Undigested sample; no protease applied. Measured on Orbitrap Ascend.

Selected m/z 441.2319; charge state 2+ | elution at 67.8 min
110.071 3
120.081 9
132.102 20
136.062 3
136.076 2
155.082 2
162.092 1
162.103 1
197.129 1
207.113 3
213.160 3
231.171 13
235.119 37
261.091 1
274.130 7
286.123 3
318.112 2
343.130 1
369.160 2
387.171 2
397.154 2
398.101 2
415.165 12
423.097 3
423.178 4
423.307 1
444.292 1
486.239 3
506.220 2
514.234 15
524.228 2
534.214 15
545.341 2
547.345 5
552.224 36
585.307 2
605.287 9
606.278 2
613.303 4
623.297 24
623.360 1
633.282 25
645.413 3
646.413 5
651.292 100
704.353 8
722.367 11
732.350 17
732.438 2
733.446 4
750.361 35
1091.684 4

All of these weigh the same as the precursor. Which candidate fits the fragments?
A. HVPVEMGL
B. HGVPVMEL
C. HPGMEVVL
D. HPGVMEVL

Choice C (HPGMEVVL).

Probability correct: 99%
Explained peaks: 132.102 y1 +L | 231.171 y2 +V | 235.119 b2 +HP | 423.178 b4 +GM | 552.224 b5 +E | 651.292 b6 +V | 750.361 b7 +V | 213.160 y2-H2O | 274.130 b3-H2O | 534.214 b5-H2O | 633.282 b6-H2O | 732.350 b7-H2O | 524.228 a5 | 623.297 a6 | 722.367 a7 | 155.082 int PG | 261.091 int ME | 286.123 int PGM | 318.112 int GME | 415.165 int PGME | 514.234 int PGMEV | 613.303 int PGMEVV | 110.071 H immonium